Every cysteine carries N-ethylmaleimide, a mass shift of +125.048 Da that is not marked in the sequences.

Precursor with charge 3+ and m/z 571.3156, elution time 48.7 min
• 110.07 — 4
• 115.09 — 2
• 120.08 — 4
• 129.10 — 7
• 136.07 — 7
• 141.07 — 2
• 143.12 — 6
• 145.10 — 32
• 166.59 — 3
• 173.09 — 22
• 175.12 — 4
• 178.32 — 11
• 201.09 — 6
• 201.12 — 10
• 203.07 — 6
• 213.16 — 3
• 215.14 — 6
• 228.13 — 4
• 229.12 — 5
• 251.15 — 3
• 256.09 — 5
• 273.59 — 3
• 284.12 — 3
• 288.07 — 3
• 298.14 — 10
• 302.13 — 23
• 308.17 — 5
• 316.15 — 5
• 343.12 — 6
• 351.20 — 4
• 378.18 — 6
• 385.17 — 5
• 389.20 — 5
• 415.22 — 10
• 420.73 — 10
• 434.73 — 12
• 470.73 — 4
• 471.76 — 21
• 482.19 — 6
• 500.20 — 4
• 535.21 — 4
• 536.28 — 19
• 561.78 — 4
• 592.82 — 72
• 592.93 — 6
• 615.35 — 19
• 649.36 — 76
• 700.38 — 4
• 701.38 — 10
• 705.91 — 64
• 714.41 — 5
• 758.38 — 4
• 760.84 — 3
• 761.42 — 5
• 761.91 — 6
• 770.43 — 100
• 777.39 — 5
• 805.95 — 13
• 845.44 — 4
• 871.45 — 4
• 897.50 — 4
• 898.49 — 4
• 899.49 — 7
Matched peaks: 145.10 -> a2; 173.09 -> b2; 175.12 -> y1; 201.09 -> internal AE; 284.12 -> b3-H2O; 302.13 -> b3; 415.22 -> b4; 471.76 -> y8²⁺; 536.28 -> y9²⁺; 592.82 -> y10²⁺; 649.36 -> y11²⁺; 705.91 -> y12²⁺; 761.42 -> y13-H2O²⁺; 761.91 -> y13-NH3²⁺; 770.43 -> b7; 805.95 -> y14²⁺
Plausible peptides: {"TAELILEPQRETGVR": "99%"}
Mods: none
Formula: C73H126N22O25
Monoisotopic mass: 1710.9264 Da
Precursor error: -0.9 ppm
Intensity explained: 65%

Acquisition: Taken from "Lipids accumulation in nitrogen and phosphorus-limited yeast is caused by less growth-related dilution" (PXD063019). Organisms in this study: Yarrowia lipolytica and Rhodotorula toruloides. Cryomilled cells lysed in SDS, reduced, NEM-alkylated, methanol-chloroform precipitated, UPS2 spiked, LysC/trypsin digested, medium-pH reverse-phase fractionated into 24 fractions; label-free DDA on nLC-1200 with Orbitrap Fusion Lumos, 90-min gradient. The sample: strain: IFO0880; material: cells; method: label-free data-dependent acquisition, Orbitrap Fusion Lumos. Peptides were produced with trypsin as the protease. Fragmentation used: HCD.